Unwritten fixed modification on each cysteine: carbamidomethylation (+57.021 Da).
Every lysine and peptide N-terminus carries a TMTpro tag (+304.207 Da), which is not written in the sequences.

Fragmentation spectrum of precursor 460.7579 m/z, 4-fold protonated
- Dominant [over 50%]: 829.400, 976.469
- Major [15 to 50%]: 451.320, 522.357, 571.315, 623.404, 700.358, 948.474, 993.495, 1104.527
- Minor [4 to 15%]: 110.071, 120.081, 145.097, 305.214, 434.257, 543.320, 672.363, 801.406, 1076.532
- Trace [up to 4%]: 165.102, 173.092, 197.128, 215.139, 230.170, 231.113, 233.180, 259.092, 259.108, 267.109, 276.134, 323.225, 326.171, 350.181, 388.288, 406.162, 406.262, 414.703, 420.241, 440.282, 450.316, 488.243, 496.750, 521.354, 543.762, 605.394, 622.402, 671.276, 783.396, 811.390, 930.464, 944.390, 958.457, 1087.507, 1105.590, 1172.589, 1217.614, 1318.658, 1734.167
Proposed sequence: EHEEFQITAK
Est. probability: 0.99
Other possibilities: none found
Modified residues: only the fixed ones
Calculated monoisotopic mass: 1839.0024 Da
Precursor mass error: +0.1 ppm
Explained intensity: 86%
Residues the ladder does not order: none
Peak annotations: 451.320: y1, 522.357: y2, 623.404: y3, 434.257: b1, 571.315: b2, 700.358: b3, 829.400: b4, 976.469: b5, 1104.527: b6, 1217.614: b7, 1318.658: b8, 605.394: y3-H2O, 811.390: b4-H2O, 958.457: b5-H2O, 1087.507: b6-NH3, 543.762: b6-H2O++, 406.262: a1, 543.320: a2, 672.363: a3, 801.406: a4, 948.474: a5, 1076.532: a6, 145.097: int(TA-CO), 173.092: int(TA), 197.128: int(IT-H2O), 215.139: int(IT), 259.092: int(EE), 267.109: int(HE), 276.134: int(FQ), 406.162: int(EEF), 110.071: immonium H, 120.081: immonium F, 305.214: tag ion

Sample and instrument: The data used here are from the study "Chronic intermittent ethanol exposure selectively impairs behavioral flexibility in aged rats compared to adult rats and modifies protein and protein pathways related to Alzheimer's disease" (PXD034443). Biological source: Rattus norvegicus. The protease used was trypsin. The measurements were made on Q Exactive HF.